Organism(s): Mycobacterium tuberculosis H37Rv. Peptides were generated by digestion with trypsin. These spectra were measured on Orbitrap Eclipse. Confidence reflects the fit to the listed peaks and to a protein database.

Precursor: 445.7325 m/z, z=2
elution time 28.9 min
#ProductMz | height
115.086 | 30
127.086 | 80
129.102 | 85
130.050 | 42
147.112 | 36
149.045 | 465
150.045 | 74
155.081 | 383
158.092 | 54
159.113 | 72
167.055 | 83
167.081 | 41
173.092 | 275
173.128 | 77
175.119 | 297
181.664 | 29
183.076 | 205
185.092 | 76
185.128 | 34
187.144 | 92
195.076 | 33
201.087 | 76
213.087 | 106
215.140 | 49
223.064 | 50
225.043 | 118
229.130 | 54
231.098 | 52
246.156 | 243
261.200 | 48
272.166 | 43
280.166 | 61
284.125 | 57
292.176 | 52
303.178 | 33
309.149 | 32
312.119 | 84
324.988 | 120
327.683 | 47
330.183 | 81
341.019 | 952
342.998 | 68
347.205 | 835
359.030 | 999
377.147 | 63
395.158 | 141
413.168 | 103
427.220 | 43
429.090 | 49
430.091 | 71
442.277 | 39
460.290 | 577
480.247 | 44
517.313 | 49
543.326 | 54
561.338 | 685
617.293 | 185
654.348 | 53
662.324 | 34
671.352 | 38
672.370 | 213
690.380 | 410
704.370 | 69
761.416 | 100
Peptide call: EAETLTAR [99%]
Intensity explained: 47%; Bonds covered: 7 of 7; Observed mass: 889.450 Da; Order taken from the database: none
Marked peaks:
y(1)-NH3+: 158.092
a(2)+: 173.092
y(1)+: 175.119
b(2)-H2O+: 183.076
internal TL-CO: 187.144
b(2)+: 201.087
internal ET-H2O: 213.087
internal TL: 215.140
y(2)-NH3+: 229.130
internal ET: 231.098
y(2)+: 246.156
y(5)-H2O++: 272.166
b(3)-H2O+: 312.119
y(3)+: 347.205
b(4)-H2O+: 413.168
y(4)-H2O+: 442.277
y(4)+: 460.290
y(5)-H2O+: 543.326
y(5)+: 561.338
y(6)-H2O+: 672.370
y(6)+: 690.380
y(7)+: 761.416